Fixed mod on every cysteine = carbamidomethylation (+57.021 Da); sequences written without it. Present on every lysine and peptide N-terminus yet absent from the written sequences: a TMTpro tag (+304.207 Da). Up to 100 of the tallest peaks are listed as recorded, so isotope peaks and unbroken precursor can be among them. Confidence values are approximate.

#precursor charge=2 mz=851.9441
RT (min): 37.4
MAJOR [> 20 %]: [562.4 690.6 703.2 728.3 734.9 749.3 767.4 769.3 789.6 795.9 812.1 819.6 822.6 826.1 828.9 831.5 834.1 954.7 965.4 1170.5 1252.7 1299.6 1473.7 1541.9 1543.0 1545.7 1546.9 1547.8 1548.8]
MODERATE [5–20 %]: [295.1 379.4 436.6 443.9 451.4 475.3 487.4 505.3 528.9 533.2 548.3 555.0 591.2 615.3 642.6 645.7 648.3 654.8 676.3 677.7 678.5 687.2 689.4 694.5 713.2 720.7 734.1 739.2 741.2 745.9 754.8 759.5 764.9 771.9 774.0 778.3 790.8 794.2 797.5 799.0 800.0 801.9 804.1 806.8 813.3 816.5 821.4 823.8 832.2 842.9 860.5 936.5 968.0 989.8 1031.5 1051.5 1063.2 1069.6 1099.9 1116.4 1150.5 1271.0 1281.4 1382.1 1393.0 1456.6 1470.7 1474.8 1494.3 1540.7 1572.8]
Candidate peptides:
- VETDMENEK (0.90)
Modified residues: only the fixed ones
Precursor error: -0.2 ppm
Explained intensity: 14%
Protein match: Glutamate-rich protein 5 (ERICH5, Q6P6B1)
Position in protein: 344-352
Measured neutral mass: 1701.874 Da
Order not shown by the fragments: M5-E6, N7-E8
Explained peaks: 451.4 = y1, 505.3 = a2, 533.2 = b2, 676.3 = y3-H2O, 694.5 = y3, 749.3 = b4, 842.9 = precursor-H2O²⁺, 936.5 = y5-H2O, 1051.5 = y6-H2O, 1069.6 = y6, 1170.5 = y7, 1252.7 = b8, 1299.6 = y8

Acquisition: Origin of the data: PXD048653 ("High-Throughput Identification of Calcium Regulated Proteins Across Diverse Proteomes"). Origin (species): Homo sapiens. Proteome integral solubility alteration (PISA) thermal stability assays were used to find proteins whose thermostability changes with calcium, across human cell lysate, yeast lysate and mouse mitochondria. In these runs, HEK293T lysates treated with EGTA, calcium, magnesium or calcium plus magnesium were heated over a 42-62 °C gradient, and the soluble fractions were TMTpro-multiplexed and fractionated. Conditions of this sample: strain: HEK293T; material: cell lysate, soluble fraction after heating; treatment: thermal gradient 42-62 °C (PISA); fraction: 3. The digesting enzyme was trypsin. The mass spectrometer used was Orbitrap Eclipse, with CID as the fragmentation method. Fragment m/z values are accurate only to about 0.5.